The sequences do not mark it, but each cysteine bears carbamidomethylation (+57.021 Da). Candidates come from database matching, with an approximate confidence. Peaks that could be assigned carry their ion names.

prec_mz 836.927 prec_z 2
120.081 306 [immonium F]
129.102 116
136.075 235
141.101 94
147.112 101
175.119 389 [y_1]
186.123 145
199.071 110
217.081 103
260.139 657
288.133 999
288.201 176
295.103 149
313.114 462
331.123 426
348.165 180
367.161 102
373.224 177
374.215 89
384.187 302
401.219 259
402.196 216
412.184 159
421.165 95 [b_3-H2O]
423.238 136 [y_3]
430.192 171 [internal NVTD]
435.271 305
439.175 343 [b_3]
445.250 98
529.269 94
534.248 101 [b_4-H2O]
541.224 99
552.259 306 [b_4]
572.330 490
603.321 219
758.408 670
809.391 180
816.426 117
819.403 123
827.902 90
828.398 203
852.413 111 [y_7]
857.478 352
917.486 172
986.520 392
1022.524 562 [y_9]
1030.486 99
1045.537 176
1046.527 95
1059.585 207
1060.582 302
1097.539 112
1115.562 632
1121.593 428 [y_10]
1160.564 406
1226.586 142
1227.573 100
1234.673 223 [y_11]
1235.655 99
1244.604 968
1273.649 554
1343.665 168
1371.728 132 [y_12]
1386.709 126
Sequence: [+42.0106]-VCHLVGINVTDFTR - 0.65
Measured neutral mass: 1671.839 Da

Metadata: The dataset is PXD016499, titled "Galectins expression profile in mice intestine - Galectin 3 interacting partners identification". The sample was sourced from Mus musculus. Jejunum enterocyte lysates (Triton X-100/NP40); lactose-agarose pull-down with on-bead trypsin/LysC digestion, or Gal3-His Ni-NTA pull-down, SDS-PAGE band, in-gel digestion, StageTip desalting; nanoLC-MS/MS on Q Exactive HF-X or Orbitrap Fusion. The sample: strain: C57BL/6; material: jejunum enterocytes. Cleaved with trypsin. Tandem mass spectra were obtained by HCD.